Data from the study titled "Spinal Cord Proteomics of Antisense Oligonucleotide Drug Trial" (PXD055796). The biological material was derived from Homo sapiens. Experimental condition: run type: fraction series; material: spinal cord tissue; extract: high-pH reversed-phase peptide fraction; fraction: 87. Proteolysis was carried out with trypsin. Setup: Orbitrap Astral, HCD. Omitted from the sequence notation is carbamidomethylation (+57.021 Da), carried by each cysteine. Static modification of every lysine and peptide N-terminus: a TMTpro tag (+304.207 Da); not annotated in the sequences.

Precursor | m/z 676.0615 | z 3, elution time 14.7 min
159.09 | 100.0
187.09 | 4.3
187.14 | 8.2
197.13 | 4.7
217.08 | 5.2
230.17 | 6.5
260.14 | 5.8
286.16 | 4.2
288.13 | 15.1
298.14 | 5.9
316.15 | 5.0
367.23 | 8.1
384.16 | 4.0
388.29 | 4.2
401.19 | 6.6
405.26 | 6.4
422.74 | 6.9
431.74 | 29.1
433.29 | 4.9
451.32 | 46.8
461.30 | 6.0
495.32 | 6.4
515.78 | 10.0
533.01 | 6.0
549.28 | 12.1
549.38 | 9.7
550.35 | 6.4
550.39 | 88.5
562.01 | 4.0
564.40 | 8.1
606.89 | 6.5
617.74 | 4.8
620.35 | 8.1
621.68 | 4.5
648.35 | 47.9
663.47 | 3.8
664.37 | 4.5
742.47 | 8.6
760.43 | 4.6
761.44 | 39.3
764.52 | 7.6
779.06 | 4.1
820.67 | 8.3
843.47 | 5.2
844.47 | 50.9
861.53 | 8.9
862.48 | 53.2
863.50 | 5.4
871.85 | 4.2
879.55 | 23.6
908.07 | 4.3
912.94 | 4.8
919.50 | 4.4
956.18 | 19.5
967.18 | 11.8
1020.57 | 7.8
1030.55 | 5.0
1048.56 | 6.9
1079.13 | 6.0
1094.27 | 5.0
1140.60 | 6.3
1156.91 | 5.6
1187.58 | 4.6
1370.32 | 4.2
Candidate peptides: {"DEVITWVDTIVK": 0.99}
Bonds covered: 10 of 11
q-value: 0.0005
Labelled peaks:
| m/z | ion |
|---|---|
| 451.32 | y(1) |
| 550.39 | y(2) |
| 663.47 | y(3) |
| 764.52 | y(4) |
| 879.55 | y(5) |
| 549.28 | b(2) |
| 648.35 | b(3) |
| 761.44 | b(4) |
| 862.48 | b(5) |
| 1048.56 | b(6) |
| 861.53 | y(5)-H2O |
| 844.47 | b(5)-H2O |
| 1030.55 | b(6)-H2O |
| 620.35 | a(3) |
| 1020.57 | a(6) |
| 217.08 | internal-DT |
| 260.14 | internal-TW-CO |
| 286.16 | internal-WV |
| 288.13 | internal-TW |
| 298.14 | internal-VDT-H2O |
| 316.15 | internal-VDT |
| 159.09 | W immonium |